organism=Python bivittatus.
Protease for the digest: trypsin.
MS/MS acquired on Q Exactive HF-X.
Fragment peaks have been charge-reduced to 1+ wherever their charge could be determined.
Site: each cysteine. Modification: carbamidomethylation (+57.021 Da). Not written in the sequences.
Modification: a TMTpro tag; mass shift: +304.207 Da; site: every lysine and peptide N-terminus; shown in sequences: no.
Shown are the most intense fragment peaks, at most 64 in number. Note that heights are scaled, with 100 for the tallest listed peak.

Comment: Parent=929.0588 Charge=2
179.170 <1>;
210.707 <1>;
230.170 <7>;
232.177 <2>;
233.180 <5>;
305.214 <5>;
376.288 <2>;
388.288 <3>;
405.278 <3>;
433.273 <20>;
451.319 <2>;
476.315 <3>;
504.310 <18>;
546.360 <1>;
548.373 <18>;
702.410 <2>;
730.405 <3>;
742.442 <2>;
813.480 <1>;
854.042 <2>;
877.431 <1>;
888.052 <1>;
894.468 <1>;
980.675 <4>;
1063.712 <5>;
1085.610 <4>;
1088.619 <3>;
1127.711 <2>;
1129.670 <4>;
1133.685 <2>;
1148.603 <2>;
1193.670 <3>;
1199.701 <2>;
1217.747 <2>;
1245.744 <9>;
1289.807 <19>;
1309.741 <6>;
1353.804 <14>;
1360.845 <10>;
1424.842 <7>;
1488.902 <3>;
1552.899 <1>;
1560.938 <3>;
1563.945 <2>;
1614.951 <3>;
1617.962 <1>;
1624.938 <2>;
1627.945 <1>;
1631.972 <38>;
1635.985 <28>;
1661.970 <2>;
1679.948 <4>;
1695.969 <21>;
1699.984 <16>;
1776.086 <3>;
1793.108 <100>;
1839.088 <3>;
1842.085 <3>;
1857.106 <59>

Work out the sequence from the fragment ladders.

Converting the precursor at m/z 929.0588 (2+) to neutral mass gives 1856.103 Da.

Take water plus a proton (19.018) as the start and read the y series from the C-terminus:
y1 451.319: +432.301 = K(+304.21)
y2 548.373: +97.054 = P
y3 980.675: +432.302 = K(+304.21)
y4 1127.711: +147.036 = M(+15.99)
y6 1353.804: +226.093 = a gap (could be E + P, in either order)
y7 1424.842: +71.038 = A
From the last y ion up to MH+: 432.27 = Q with the terminal +304.21

For the b series, read from the N-terminus and start from a proton (1.007):
b1 433.273: +432.266 = Q with the terminal +304.21
b2 504.310: +71.037 = A
b4 730.405: +226.095 = a gap (could be E + P, in either order)
b6 1309.741: +579.336 = a gap (could be K(+304.21) + M(+15.99), in either order)
From the final b ion to the whole peptide (MH+ minus water): 529.36 = a gap (could be K(+304.21) + P, in either order)

These singly charged ions give only part of the sequence: QA<226.095>M(ox)KPK.

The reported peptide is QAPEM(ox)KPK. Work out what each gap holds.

Gap 226.095 -> PE (226.095)
The peptide's calculated mass is 1856.101 Da.

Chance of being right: 99%
Ions assigned:
mz,ion
305.214,cleaved tag
405.278,a1
433.273,b1
451.319,y1
476.315,a2
504.310,b2
548.373,y2
702.410,a4
730.405,b4
980.675,y3
1063.712,y4-CH4SO
1127.711,y4
1245.744,b6-CH4SO
1289.807,y6-CH4SO
1309.741,b6
1353.804,y6
1360.845,y7-CH4SO
1424.842,y7
1857.106,prec